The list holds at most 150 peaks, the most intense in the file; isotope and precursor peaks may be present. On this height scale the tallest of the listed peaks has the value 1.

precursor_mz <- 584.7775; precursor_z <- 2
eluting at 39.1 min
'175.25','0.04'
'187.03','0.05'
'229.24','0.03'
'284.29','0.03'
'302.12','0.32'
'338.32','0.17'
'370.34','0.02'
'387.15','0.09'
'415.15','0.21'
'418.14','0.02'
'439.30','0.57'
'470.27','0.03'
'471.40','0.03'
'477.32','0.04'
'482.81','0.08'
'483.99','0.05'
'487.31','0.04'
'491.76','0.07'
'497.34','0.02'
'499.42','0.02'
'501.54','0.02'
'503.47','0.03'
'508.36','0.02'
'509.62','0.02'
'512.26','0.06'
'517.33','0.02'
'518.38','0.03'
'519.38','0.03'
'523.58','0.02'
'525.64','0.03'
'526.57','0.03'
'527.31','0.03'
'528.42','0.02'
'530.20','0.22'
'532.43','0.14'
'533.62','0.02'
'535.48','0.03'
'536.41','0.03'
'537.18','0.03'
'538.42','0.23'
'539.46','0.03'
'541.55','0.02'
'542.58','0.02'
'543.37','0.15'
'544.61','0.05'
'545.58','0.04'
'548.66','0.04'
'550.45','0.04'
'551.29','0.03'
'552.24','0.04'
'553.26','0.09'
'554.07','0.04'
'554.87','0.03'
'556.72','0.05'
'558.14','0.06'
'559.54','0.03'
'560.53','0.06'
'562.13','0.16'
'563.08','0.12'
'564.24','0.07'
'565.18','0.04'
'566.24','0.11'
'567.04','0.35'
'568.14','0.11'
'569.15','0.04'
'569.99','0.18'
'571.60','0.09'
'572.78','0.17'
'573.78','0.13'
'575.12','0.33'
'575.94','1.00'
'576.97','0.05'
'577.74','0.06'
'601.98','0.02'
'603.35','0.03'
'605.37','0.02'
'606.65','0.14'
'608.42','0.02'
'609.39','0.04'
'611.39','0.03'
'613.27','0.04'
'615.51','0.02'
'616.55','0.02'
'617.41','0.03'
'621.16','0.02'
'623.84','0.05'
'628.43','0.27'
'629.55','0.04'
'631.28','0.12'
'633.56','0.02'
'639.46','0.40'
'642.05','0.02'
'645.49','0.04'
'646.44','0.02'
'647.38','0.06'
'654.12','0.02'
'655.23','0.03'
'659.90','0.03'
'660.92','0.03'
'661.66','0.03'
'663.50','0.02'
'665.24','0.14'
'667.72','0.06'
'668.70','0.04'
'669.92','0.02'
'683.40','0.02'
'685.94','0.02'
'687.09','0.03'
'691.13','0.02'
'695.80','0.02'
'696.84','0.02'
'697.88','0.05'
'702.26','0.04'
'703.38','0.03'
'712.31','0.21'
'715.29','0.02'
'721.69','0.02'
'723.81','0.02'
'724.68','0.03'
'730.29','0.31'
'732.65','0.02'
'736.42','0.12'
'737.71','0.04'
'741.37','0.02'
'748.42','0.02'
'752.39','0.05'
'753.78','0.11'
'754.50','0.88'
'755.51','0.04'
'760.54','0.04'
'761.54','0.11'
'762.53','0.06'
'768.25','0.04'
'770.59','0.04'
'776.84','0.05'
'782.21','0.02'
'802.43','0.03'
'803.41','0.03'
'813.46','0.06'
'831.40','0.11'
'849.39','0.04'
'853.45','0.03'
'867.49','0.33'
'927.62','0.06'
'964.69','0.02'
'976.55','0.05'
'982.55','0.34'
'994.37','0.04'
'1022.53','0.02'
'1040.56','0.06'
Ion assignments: 175.25: y1, 338.32: y2, 439.30: y3, 538.42: y4, 639.46: y5, 754.50: y6, 867.49: y7, 982.55: y8, 187.03: b2, 302.12: b3, 415.15: b4, 530.20: b5, 631.28: b6, 730.29: b7, 831.40: b8, 736.42: y6-H2O, 512.26: b5-H2O, 613.27: b6-H2O, 712.31: b7-H2O, 813.46: b8-H2O, 387.15: a4, 575.94: p-H2O++, 539.46: y4 isotope, 755.51: y6 isotope
Sequence: DADLDTVTYR, probability 99%
Mods: none
Precursor mass error: -0.3 ppm
Backbone bonds with an ion: 8 of 9
Precursor neutral mass: 1167.540 Da
Residues whose order the peaks leave open: D1-A2

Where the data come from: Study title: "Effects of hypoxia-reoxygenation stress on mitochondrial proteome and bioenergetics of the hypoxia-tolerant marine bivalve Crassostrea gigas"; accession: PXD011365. This sample is of Magallana gigas origin. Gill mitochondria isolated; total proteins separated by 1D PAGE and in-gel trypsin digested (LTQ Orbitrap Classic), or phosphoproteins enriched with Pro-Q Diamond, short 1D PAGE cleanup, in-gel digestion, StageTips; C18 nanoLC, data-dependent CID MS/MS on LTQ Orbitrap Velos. The peptides come from proteins digested with trypsin. The spectra were recorded with CID fragmentation. Fragment tolerance: 0.5 m/z.